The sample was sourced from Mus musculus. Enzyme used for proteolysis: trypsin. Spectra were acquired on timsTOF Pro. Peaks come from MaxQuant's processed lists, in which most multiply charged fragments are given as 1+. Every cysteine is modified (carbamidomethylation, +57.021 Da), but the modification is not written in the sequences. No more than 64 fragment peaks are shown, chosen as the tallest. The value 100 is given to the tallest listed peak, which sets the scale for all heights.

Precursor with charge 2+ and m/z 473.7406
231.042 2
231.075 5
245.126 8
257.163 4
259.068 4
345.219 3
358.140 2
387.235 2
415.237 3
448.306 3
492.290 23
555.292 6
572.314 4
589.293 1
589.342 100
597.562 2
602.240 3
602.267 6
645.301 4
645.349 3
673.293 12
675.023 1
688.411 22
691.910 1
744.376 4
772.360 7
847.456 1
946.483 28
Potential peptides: {"M(+15.99)E(-18.01)VPFAVR": "90%"}
Mods: oxidation on M1 and dehydration on E2
Monoisotopic mass: 945.4742 Da
Cleavages seen: 6 of 7
Source protein: Glia-derived nexin (Serpine2, Q07235)
Position in protein: 122-129
Protein's organism: Mus musculus
Precursor neutral mass: 945.467 Da
Peak annotations: 231.075 (a2), 245.126 (internal-PF), 257.163 (y2-NH3), 259.068 (b2), 345.219 (y3), 358.140 (b3), 492.290 (y4), 572.314 (y5-NH3), 589.342 (y5), 602.267 (b5), 645.301 (a6), 673.293 (b6), 688.411 (y6), 772.360 (b7)